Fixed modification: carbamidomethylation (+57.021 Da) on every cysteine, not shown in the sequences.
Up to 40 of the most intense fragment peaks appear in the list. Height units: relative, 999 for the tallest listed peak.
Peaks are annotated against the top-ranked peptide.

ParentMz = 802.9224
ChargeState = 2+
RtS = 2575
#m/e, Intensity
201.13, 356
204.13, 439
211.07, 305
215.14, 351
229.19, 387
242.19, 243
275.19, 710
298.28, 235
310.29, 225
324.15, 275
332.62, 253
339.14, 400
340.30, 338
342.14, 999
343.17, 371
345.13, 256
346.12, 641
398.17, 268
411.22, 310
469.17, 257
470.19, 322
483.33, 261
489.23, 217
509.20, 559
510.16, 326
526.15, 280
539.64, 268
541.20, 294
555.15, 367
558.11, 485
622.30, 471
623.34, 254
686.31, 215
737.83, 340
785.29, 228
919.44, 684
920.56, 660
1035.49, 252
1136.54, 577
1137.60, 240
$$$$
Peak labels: 201.13 = a2, 204.13 = y2, 211.07 = b2-H2O, 229.19 = b2, 275.19 = y3, 324.15 = b3-H2O, 342.14 = b3, 346.12 = y4, 470.19 = b4, 509.20 = y5, 622.30 = y6, 623.34 = y6 13C, 686.31 = b6, 737.83 = y14(2+), 919.44 = y9
First choice: MPLQTDPTVLYAAGK (confident)
Mods: none; Calculated monoisotopic mass: 1603.8280 Da; Precursor error: +1.4 ppm; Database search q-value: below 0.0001; Protein match: Endolytic murein transglycosylase (mltG, O34758)

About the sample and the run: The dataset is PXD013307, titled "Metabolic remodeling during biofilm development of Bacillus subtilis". In terms of species, the sample is from Bacillus subtilis subsp. subtilis NCIB 3610 = ATCC 6051 = DSM 10. The sample: strain: NCIB 3610; material: pellicle biofilm cells; time: 32 h. Digestion of the proteins employed trypsin. Fragment ions were generated by HCD. Fragments were measured at unit resolution, so match them within 0.5 m/z.